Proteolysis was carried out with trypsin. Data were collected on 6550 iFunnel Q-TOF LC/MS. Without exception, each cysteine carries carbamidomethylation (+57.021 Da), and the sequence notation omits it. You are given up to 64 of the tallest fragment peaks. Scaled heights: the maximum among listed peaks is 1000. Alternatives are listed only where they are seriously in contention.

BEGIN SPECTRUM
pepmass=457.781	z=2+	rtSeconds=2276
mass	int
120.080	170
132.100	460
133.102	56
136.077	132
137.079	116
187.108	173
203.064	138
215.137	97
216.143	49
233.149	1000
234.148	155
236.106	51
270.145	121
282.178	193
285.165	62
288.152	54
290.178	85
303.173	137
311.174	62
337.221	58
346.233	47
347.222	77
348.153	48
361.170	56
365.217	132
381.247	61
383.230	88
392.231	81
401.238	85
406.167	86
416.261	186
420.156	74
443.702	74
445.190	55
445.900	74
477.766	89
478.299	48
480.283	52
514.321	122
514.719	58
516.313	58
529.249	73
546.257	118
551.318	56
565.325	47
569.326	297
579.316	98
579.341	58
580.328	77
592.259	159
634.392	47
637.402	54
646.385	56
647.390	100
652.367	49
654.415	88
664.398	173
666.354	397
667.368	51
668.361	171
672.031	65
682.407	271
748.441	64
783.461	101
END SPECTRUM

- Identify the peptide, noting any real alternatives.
  VSTLPAITL, confident

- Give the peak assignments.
  y1 132.10, y1 iso1 133.10, b2 187.11, y2-H2O 215.14, y2 233.15, b3-H2O 270.15, LPA internal 282.18, b3 288.15, y3 346.23, b4-H2O 383.23, b4 401.24, b5-H2O 480.28, y5 514.32, b6-H2O 551.32, b6 569.33, a7 654.42, b7-H2O 664.40, b7 682.41, b8 783.46

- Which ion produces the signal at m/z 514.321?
  Peak m/z 514.321 -> y5: the last 5 residues (PAITL), charge 1+.

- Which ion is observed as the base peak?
  m/z 233.149 = y2; the last 2 residues (TL), charge 1+.

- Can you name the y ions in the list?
  y1, y2, y3 and y5.